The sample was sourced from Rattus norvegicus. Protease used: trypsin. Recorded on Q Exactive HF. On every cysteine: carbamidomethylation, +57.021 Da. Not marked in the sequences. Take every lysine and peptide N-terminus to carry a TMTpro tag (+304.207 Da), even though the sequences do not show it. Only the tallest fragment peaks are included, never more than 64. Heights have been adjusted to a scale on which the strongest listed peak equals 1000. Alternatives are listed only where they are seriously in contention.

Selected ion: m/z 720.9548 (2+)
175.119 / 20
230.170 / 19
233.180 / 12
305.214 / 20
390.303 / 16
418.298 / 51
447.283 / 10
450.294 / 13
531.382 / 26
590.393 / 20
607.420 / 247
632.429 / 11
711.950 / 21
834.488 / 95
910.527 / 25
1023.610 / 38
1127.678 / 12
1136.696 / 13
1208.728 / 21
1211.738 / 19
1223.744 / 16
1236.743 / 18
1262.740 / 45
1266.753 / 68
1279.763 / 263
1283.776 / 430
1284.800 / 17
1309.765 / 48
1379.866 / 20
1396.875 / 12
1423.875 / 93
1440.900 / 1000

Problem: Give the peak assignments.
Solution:
ion	m/z
y1	175.12
whole tag	305.21
a1	390.30
b1	418.30
b2	531.38
y2-NH3	590.39
y2	607.42
b3	632.43
precursor-H2O 2+	711.95
b5	834.49
y5	910.53
y6	1023.61
precursor	1440.90

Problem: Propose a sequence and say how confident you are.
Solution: LITSDKR [98%]

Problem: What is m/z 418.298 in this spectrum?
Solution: The peak at m/z 418.298 is the ion b1, which here means the first residue (L), charge 1+.

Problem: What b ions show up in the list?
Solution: b1, b2, b3 and b5.